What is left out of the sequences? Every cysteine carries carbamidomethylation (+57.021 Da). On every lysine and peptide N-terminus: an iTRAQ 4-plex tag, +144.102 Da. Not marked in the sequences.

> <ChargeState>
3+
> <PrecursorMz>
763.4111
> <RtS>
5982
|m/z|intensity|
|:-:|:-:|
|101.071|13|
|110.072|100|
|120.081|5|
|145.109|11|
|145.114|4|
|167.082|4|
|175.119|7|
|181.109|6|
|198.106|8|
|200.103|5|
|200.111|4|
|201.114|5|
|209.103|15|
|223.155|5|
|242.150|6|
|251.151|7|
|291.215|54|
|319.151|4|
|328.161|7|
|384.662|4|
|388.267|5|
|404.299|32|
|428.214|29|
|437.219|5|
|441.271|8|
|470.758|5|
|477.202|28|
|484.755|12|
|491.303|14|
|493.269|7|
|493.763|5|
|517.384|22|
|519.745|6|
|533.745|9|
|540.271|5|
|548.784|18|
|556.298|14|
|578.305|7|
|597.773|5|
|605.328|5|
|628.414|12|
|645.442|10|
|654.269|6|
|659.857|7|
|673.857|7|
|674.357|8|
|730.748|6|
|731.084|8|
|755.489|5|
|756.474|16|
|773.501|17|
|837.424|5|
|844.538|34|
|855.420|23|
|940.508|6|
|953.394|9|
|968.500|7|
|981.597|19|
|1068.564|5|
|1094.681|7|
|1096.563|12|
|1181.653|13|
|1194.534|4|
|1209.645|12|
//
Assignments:
y1 291.215
y2 404.299
y3 517.384
y4 645.442
y5 773.501
y6 844.538
y7 981.597
y7^2 491.303
y8 1094.681
b4 654.269
b6^2 384.662
b8 953.394
b8^2 477.202
b9^2 533.745
b10 1194.534
b10^2 597.773
y4-NH3 628.414
y5-NH3 756.474
b3-H3PO4 441.271
b4-H3PO4 556.298
b8-H3PO4 855.420
b8-H3PO4^2 428.214
b9-H3PO4 968.500
b9-H3PO4^2 484.755
b10-H3PO4 1096.563
b10-H3PO4^2 548.784
b11-H3PO4 1209.645
b11-H3PO4^2 605.328
b12-H3PO4^2 673.857
p-H3PO4^3 730.748
int HA-CO 181.109
int AQ 200.103
int HA 209.103
int LH-CO 223.155
int IQ 242.150
int LH 251.151
int AQQ 328.161
Imm-Q 101.071
Imm-H 110.072
cleaved tag 145.109
b12-H3PO4^2 M+1 674.357
p-H3PO4^3 M+1 731.084
Hits:
#1 RAS[Phospho]DGGANIQLHAQQLLK | 0.99
Backbone bonds with an ion: 12 of 17
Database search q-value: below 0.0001
Organism: Mus musculus
Neutral mass: 2287.211 Da
Order not fixed by the main ion series: R1-D4, A7-N8

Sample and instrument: Sample: Mus musculus. The study asks how type I interferon (IFN-α) changes protein phosphorylation in the brain. Primary mouse microglia and astrocytes were treated with IFN-α for 0, 5, 15 and 30 min, and cerebella of transgenic GIFN39 mice with brain-targeted IFN-α production were compared with wild-type mice. Conditions were multiplexed with isobaric labels, and peptides were split into phospho-enriched and non-phosphorylated populations with HILIC fractionation. Experimental condition: material: primary astrocytes; extract: singly phosphorylated peptides; fraction: 2. Protease for the digest: trypsin. What were the spectra measured on? Q Exactive.